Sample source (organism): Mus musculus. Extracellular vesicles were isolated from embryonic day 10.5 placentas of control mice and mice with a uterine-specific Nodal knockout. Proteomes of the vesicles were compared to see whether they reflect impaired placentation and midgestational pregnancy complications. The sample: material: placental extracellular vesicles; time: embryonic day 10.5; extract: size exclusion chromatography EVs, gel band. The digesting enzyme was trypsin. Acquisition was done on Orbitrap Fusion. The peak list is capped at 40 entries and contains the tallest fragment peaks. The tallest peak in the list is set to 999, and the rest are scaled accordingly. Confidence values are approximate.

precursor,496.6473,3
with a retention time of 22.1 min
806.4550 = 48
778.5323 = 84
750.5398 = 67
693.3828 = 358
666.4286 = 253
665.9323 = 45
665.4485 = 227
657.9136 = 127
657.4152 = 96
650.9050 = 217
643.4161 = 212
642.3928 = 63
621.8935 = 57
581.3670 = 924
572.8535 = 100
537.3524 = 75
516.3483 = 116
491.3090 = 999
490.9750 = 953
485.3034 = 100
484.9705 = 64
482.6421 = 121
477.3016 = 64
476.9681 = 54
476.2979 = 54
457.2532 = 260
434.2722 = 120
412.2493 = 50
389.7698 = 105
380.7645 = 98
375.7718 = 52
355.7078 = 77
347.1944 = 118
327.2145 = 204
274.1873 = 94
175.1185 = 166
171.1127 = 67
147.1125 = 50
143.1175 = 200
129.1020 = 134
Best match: AVRPLKLPRPNAR
Confidence in the match: confident, 99%
Calculated mass: 1486.9208 Da | Precursor mass error: -0.5 ppm | Intensity explained: 80% | Bonds covered: 8 of 12 | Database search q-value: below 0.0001 | Observed mass: 1486.920 Da | Residues whose order the peaks leave open: A1-V2, P4-L5, P8-R9, P10-N11
Annotation: 143.1175 is a2+ | 171.1127 is b2+ | 175.1185 is y1+ | 327.2145 is b3+ | 347.1944 is y6-NH3++ | 355.7078 is y6++ | 380.7645 is b7-H2O++ | 389.7698 is b7++ | 412.2493 is y7++ | 457.2532 is y4+ | 476.2979 is y8++ | 490.9750 is prec-NH3+++ | 491.3090 is prec-NH3+++ 13C | 516.3483 is b9++ | 537.3524 is b5+ | 572.8535 is y10-NH3++ | 581.3670 is y10++ | 621.8935 is b11++ | 650.9050 is y11-NH3++ | 657.4152 is b12++ | 657.9136 is b12++ 13C | 665.4485 is b6+ | 693.3828 is y6-NH3+ | 750.5398 is a7+ | 778.5323 is b7+